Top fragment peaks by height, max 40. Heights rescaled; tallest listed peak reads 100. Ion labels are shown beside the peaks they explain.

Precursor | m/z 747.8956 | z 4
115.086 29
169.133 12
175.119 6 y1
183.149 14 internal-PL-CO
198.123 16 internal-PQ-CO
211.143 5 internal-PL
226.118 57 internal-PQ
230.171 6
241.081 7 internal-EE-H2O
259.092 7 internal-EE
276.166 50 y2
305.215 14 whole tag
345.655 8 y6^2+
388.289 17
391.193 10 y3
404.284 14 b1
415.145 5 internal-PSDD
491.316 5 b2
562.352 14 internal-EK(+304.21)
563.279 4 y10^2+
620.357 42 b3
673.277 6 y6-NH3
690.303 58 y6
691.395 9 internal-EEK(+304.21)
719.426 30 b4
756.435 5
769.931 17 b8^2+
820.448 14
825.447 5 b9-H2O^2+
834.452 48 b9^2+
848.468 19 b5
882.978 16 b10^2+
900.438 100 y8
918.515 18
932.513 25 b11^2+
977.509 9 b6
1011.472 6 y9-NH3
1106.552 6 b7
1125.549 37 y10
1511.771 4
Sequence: (+304.21)-VSEVEEEK(+304.21)EPVPQPLPSDDTR
ID confidence: 0.99
Competing matches: nothing close
Modifications: a TMTpro tag on the N-terminus and a TMTpro tag on K8
Formula: C117[13C]14H212N28[15N]4O46
Organism: Homo sapiens
Precursor neutral mass: 2987.553 Da
Order not fixed by the main ion series: P12-Q13, P14-L15, P16-D18

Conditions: Organism of origin: Homo sapiens. Sample details: material: cells. The peptides result from digestion with trypsin. Fragmentation technique: HCD.